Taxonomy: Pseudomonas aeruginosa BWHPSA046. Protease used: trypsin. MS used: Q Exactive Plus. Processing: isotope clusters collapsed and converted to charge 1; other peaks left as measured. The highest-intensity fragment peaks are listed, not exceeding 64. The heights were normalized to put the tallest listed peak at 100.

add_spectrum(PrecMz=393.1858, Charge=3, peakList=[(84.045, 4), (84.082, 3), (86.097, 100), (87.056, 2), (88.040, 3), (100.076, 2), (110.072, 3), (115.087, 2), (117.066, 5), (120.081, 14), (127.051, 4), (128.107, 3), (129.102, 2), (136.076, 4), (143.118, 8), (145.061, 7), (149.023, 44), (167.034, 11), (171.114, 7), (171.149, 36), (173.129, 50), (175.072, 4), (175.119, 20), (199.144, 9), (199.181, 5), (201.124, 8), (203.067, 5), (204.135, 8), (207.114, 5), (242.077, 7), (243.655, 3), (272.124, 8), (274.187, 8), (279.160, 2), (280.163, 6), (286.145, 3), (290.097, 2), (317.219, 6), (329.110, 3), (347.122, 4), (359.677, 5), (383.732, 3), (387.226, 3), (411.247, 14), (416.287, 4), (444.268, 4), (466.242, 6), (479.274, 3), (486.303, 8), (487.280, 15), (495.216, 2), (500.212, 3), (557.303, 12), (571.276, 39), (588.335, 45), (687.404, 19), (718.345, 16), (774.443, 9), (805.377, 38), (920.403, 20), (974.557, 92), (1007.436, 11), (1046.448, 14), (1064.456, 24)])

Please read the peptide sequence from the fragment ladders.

For precursor m/z 393.1858 and charge 3+: neutral mass 1176.536 Da.

y series (read from the C-terminus; start 19.018, water plus a proton):
y1 175.119: +156.101 = R
y2 274.187: +99.068 = V
y3 411.247: +137.060 = H
y4 571.276: +160.029 = C(+57.02)
y5 718.345: +147.069 = F
y6 805.377: +87.032 = S
y7 920.403: +115.026 = D
y8 1007.436: +87.033 = S
y9 1064.456: +57.020 = G
MH+ exceeds the last y ion by 113.09, corresponding to L/I

This spectrum was matched to LGSDSFC(+57.02)HVR, which has a computed mass of 1176.535 Da. The steps do not tell L from I, so the letters chosen there are not shown by the ladders.

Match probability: 0.99
What each peak is: L/I immonium 86.097; D immonium 88.040; H immonium 110.072; internal GS-CO 117.066; F immonium 120.081; internal GS-H2O 127.051; a2+ 143.118; internal GS 145.061; b2+ 171.114; internal SD-CO 175.072; y1+ 175.119; internal SD 203.067; y2+ 274.187; y4++ 286.145; internal SDS 290.097; internal GSDS 347.122; y5++ 359.677; y3+ 411.247; y8-H2O++ 495.216; y4+ 571.276; y5+ 718.345; y6+ 805.377; y7+ 920.403; y8+ 1007.436; y9-H2O+ 1046.448; y9+ 1064.456